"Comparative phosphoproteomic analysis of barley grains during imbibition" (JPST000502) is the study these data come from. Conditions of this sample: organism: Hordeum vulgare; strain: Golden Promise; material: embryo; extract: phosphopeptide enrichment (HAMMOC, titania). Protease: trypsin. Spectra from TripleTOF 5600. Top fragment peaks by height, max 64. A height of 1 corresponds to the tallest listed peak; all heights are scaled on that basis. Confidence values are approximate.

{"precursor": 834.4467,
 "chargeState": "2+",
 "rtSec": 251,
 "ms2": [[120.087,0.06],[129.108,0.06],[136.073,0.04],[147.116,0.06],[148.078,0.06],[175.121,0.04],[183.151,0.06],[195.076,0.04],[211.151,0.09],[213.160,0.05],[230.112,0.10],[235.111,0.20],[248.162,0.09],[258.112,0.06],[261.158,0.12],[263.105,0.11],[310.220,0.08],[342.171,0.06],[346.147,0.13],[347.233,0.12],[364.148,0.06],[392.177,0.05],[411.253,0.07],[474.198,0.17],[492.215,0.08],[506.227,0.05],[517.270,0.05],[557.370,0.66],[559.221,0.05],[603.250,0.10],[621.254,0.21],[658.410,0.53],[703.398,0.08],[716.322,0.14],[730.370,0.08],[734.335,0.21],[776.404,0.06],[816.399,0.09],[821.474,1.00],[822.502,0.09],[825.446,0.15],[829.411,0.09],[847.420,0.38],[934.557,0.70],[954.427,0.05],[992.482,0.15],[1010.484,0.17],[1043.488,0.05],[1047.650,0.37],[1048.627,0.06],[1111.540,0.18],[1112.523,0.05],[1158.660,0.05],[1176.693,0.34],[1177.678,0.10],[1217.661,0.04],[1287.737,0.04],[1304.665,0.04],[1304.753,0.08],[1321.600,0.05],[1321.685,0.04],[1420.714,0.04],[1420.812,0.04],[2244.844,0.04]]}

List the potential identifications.
- DFTQELLYTPLVTK (0.99)

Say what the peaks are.
m/z 821.474: y7+
m/z 934.557: y8+
m/z 557.370: y5+
m/z 658.410: y6+
m/z 847.420: b7+
m/z 1047.650: y9+
m/z 1176.693: y10+
m/z 621.254: b5+
m/z 734.335: b6+
m/z 235.111: a2+
m/z 1111.540: b9+
m/z 474.198: b4-H2O+
m/z 1010.484: b8+
m/z 992.482: b8-H2O+
m/z 825.446: precursor-H2O++
m/z 716.322: b6-H2O+
m/z 347.233: y3+
m/z 263.105: b2+
m/z 603.250: b5-H2O+
m/z 829.411: b7-H2O+
m/z 248.162: y2+
m/z 492.215: b4+
m/z 703.398: y12++
m/z 1304.753: y11+
m/z 258.112: int QE
m/z 364.148: b3+
m/z 213.160: int LV
m/z 506.227: int FTQE
m/z 1158.660: y10-H2O+
m/z 1304.665: b11-NH3+
m/z 1287.737: y11-NH3+
m/z 1321.685: b11+
m/z 1420.714: b12+
m/z 136.073: Y immonium

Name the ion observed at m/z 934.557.
Assignment for m/z 934.557: y8+, i.e. the last 8 residues (LYTPLVTK), charge 1+.